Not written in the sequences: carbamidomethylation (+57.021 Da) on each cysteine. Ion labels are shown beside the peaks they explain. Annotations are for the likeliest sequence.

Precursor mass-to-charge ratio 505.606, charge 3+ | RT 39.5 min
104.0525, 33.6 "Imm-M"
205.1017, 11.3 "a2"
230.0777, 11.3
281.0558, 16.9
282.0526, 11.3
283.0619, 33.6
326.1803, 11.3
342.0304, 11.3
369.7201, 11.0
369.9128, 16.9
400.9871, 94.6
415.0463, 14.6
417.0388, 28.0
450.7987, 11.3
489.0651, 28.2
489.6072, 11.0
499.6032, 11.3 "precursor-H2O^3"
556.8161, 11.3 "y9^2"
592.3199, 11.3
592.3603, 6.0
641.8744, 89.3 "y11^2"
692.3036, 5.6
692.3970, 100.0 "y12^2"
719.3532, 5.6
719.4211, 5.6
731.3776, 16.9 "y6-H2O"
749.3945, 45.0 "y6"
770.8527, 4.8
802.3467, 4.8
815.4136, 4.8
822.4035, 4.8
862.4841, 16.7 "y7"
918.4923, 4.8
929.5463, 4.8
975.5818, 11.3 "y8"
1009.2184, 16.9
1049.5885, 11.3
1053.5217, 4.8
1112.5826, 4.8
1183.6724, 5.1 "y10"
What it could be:
- MTVAHLIECLLSK, 0.99
Modifications: only the fixed ones
Formula: C66H115N17O19S2
Calculated monoisotopic mass: 1513.7997 Da
Share of listed intensity explained: 46%
Bonds covered: 7 of 12
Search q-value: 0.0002
Neutral mass: 1513.796 Da
Stretches of unproven order: E8-K13

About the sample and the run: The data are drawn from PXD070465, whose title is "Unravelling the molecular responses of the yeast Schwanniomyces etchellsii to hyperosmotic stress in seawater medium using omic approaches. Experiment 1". Protein digestion was performed with trypsin. The peptides were measured on TripleTOF 6600+.